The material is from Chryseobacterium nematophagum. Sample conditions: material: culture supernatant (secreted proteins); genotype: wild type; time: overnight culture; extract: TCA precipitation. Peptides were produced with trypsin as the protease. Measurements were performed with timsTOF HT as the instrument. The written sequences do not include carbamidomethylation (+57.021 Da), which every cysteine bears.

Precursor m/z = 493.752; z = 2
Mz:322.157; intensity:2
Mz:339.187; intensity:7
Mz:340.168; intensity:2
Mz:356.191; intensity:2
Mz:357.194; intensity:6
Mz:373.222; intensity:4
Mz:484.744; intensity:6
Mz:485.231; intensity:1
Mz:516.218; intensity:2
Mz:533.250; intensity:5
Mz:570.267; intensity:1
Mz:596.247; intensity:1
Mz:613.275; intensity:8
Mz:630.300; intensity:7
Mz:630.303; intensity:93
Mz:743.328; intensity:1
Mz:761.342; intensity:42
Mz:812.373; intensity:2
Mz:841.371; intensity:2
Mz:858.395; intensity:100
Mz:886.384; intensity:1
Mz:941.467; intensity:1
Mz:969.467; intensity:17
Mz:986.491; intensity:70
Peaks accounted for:
y3	373.222
y4	533.250
y5	630.303
y6	761.342
y7	858.395
b3	357.194
b7	812.373
y3-NH3	356.191
y4-NH3	516.218
y5-NH3	613.275
y6-H2O	743.328
y7-NH3	841.371
b3-H2O	339.187
b3-NH3	340.168
p-H2O 2+	484.744
p-NH3 2+	485.231
p	986.491
Best hit: KPMPCPTR [99%]
Chemical formula: C41H71N13O11S2
Bonds covered: 6 of 7